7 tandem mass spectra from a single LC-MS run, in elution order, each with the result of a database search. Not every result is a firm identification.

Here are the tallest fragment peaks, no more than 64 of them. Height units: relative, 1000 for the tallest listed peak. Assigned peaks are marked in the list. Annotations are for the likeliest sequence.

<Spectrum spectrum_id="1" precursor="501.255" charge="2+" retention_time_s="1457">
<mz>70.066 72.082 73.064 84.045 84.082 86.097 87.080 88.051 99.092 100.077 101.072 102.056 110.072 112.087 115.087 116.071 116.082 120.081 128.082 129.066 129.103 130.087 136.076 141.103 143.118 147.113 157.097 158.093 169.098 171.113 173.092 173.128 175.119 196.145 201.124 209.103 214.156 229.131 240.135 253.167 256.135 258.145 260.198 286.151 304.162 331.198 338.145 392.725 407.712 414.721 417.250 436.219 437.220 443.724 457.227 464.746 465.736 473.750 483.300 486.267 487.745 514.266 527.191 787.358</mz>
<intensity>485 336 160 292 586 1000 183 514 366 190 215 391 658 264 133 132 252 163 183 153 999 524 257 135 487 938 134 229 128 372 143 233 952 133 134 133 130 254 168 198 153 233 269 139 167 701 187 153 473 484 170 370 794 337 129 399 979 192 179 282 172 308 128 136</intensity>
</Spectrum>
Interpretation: no reliable match

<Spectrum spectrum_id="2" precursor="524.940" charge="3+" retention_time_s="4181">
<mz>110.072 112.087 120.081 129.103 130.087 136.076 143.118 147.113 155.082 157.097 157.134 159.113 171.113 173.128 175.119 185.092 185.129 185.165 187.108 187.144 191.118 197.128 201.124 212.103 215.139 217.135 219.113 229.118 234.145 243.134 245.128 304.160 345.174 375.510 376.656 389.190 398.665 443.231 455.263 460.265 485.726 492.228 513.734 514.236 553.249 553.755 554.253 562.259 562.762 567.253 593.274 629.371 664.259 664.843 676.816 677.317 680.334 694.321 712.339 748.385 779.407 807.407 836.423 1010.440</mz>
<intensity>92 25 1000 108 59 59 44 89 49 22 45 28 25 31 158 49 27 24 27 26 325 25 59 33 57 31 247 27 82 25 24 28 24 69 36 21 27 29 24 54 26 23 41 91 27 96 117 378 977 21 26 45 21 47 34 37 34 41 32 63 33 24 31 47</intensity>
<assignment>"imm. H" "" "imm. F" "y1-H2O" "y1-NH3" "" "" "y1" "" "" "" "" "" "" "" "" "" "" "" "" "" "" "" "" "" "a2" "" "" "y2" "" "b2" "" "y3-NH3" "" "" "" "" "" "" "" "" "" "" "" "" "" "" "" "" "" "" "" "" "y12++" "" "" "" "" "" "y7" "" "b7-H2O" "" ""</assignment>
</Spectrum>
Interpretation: FPSVVTH[Carbamidomethyl]GESLQSK (30%) or another sequence or form (70%)

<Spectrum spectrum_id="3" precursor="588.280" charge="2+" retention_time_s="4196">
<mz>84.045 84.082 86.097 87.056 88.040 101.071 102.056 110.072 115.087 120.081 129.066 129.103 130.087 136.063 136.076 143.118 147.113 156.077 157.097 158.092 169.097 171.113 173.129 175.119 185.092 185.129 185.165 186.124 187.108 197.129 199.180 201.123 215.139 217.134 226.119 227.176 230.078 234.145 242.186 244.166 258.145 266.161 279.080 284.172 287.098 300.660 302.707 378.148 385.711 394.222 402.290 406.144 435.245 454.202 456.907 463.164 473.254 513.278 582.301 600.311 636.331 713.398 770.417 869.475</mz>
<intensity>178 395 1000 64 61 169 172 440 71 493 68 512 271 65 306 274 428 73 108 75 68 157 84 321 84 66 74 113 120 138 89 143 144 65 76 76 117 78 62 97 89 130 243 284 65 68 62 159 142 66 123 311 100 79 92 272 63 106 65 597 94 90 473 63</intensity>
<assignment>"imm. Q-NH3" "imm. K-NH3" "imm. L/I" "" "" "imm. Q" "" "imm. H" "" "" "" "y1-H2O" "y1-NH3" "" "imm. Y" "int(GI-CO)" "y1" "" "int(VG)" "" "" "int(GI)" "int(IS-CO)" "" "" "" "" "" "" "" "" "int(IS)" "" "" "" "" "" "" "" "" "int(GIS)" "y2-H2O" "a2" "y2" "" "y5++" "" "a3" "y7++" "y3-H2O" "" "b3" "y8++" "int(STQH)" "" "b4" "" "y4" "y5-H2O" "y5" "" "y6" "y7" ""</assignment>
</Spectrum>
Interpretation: C[Pyro-carbamidomethyl]YVGISTQHK (75%) or another sequence or form (25%)

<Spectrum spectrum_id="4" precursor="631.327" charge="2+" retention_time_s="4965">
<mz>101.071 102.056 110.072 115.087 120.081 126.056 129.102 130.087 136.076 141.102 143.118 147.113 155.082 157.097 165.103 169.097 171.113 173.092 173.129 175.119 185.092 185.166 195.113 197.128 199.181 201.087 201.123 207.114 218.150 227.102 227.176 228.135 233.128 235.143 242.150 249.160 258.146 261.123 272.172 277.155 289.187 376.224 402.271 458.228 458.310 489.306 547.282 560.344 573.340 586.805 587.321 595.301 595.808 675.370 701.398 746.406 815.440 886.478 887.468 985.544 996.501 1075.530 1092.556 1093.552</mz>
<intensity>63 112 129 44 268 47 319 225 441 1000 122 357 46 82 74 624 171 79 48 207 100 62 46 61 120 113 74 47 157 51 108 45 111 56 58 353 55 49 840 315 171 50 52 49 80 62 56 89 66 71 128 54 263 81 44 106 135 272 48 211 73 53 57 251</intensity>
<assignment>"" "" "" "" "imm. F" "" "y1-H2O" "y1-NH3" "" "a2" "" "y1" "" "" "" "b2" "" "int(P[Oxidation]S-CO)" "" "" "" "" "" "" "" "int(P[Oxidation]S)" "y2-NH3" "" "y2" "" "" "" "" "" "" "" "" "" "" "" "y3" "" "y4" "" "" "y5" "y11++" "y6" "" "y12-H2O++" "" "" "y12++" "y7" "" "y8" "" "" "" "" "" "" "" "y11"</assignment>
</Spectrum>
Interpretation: APP[Oxidation]SFADASIAAK (35%) or another sequence or form (65%)

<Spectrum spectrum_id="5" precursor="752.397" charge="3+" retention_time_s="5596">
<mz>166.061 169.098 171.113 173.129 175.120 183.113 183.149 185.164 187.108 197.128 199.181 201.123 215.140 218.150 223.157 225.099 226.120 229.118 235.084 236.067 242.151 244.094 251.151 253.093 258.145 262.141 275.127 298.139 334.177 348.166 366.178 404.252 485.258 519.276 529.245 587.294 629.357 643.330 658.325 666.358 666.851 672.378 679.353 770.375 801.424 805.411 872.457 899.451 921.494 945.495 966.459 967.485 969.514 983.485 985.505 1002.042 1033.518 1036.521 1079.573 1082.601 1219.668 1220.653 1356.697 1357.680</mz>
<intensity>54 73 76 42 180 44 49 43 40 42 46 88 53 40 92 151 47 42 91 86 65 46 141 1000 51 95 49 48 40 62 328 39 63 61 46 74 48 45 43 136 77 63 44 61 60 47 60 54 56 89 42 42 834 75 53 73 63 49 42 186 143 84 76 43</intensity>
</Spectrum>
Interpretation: none found

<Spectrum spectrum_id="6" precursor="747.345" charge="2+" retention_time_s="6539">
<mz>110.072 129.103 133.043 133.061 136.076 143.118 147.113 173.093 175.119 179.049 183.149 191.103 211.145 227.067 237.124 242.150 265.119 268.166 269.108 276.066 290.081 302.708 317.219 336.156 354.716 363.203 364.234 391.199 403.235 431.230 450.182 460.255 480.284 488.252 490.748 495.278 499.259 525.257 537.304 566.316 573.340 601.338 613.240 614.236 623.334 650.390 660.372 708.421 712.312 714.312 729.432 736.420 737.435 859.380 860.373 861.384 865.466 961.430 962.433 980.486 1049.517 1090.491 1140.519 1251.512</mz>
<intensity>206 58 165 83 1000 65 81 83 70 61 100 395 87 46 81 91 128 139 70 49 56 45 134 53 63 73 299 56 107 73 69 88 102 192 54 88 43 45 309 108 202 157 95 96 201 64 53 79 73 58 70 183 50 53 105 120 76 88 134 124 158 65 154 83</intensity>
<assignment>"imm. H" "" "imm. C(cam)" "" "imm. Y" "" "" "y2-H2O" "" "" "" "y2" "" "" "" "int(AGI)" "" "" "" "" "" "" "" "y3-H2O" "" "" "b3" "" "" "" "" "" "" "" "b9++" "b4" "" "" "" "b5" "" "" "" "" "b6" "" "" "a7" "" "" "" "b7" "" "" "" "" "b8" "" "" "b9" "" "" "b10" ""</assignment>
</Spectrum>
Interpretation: LLHMAGIEDC[Carbamidomethyl]YTA (99%)
Backbone bonds with an ion: 9 of 12; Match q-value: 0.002; Termini: one end was not made by the enzyme

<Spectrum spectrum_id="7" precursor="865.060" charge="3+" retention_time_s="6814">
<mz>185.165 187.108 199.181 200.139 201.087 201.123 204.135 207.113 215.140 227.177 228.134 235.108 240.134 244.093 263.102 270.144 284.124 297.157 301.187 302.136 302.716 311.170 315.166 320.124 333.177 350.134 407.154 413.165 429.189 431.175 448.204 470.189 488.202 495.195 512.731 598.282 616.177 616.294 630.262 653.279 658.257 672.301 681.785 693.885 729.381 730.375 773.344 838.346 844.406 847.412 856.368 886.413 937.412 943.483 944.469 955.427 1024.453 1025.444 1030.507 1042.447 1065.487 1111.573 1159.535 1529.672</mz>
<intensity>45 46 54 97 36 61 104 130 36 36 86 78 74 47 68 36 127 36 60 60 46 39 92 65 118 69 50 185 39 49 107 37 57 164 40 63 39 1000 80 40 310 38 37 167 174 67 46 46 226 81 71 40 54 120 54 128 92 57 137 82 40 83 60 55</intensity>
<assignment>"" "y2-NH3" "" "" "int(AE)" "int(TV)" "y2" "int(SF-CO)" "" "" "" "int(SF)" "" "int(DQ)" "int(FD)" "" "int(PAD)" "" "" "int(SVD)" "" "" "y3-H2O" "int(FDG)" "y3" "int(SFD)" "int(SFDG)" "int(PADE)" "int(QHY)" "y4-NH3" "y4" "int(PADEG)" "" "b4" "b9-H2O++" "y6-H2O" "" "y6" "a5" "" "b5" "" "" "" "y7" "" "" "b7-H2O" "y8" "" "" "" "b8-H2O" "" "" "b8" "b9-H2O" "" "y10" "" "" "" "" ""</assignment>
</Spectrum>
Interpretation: NDQHYPTVSFDGAESVDIPADEGK at M+2 (99%)
Backbone bonds with an ion: 10 of 23; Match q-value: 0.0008

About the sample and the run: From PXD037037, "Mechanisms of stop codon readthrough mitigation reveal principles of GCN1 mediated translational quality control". Organisms in this study: Caenorhabditis elegans and Homo sapiens. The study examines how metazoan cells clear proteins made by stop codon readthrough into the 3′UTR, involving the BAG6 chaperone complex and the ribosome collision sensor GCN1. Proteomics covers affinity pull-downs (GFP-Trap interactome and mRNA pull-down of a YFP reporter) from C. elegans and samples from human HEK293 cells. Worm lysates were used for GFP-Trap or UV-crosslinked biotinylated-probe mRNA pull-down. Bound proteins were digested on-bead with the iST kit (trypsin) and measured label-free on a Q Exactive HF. Proteins were proteolysed with trypsin. Instrument = Q Exactive HF; fragmentation = HCD.